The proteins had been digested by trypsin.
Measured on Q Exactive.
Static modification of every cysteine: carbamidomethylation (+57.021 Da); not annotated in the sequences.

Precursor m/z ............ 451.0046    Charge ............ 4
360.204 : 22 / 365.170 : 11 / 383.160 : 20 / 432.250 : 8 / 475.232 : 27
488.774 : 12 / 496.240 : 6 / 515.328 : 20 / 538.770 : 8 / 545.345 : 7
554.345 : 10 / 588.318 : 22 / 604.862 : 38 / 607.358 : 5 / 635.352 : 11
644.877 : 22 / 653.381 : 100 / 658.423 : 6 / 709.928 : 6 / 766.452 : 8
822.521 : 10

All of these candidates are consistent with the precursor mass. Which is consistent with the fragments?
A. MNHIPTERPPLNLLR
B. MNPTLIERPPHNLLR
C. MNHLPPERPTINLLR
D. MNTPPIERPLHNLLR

Best fit: A
Counting the matched b and y ions gives 8 for A, 1 for B, 5 for C and 1 for D.

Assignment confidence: confident, 99%
Ions assigned: 496.24 -> b4 | 515.33 -> y4 | 538.77 -> b9(2+) | 554.35 -> y9(2+) | 604.86 -> y10(2+) | 644.88 -> y11-17(2+) | 653.38 -> y11(2+) | 709.93 -> y12(2+) | 822.52 -> y7